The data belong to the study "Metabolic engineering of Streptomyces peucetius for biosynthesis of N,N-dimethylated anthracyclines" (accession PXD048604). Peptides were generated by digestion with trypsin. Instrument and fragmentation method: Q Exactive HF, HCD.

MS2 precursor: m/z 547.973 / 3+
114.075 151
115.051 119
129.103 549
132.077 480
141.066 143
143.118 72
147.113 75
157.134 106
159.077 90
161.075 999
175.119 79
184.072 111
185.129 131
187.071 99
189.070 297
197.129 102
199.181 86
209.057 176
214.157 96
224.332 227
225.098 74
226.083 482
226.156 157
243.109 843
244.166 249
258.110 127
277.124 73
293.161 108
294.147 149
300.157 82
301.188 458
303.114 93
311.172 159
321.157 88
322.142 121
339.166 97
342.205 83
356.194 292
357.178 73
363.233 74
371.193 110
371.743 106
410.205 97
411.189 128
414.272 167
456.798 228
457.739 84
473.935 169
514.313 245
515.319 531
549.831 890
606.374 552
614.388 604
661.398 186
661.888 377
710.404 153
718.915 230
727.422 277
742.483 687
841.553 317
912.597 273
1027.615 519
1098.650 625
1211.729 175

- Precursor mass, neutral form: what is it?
  From (m/z − 1.00728) × 3 we get 1640.897 Da.

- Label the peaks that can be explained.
  161.08: a2; 549.83: y11^2+; 243.11: internal NQ; 742.48: y7; 1098.65: y11; 614.39: y6; 606.37: y12^2+; 129.10: y1-H2O; 515.32: y5; 1027.62: y10; 301.19: y3; 661.89: y13-NH3^2+; 841.55: y8; 189.07: b2; 356.19: internal NQL; 727.42: y14^2+; 912.60: y9; 244.17: y2; 514.31: y10^2+; 718.92: y14-NH3^2+; 456.80: y9^2+; 661.40: y13-H2O^2+; 1211.73: y12; 414.27: y4; 226.16: y2-H2O; 114.08: y2-NH3^2+; 185.13: internal LA; 258.11: internal ADA; 371.19: internal LADA; 371.74: y7^2+; 157.13: internal LA-CO; 187.07: internal AD; 303.11: b3; 159.08: internal AD-CO; 300.16: internal LAD; 147.11: y1; 363.23: y7-NH3^2+; 357.18: internal ADAV

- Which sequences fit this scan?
  1. GMNQLADAVKVTLGPK	near certain

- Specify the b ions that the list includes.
  b2 and b3.

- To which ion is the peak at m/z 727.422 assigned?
  The annotation at m/z 727.422 is y14^2+, which stands for the last 14 residues (NQLADAVKVTLGPK), charge 2+.